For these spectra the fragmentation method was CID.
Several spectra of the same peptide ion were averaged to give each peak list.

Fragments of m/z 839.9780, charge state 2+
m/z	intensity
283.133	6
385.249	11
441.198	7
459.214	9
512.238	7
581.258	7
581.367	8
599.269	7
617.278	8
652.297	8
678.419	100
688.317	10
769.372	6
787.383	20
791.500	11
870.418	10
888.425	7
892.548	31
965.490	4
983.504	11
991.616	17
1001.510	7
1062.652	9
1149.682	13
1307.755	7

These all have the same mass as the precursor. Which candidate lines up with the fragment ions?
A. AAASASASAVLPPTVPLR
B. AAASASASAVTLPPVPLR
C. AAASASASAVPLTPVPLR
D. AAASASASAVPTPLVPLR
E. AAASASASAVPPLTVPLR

B
b and y ions that find a matching peak: 10 for A, 15 for B, 11 for C, 10 for D and 10 for E.

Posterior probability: 99%
Peak annotations:
* 385.249 = y3
* 581.367 = y5
* 678.419 = y6
* 791.500 = y7
* 892.548 = y8
* 991.616 = y9
* 1062.652 = y10
* 1149.682 = y11
* 1307.755 = y13
* 459.214 = b6
* 617.278 = b8
* 688.317 = b9
* 787.383 = b10
* 888.425 = b11
* 1001.510 = b12
* 283.133 = b4-18
* 441.198 = b6-18
* 512.238 = b7-18
* 599.269 = b8-18
* 769.372 = b10-18
* 870.418 = b11-18
* 983.504 = b12-18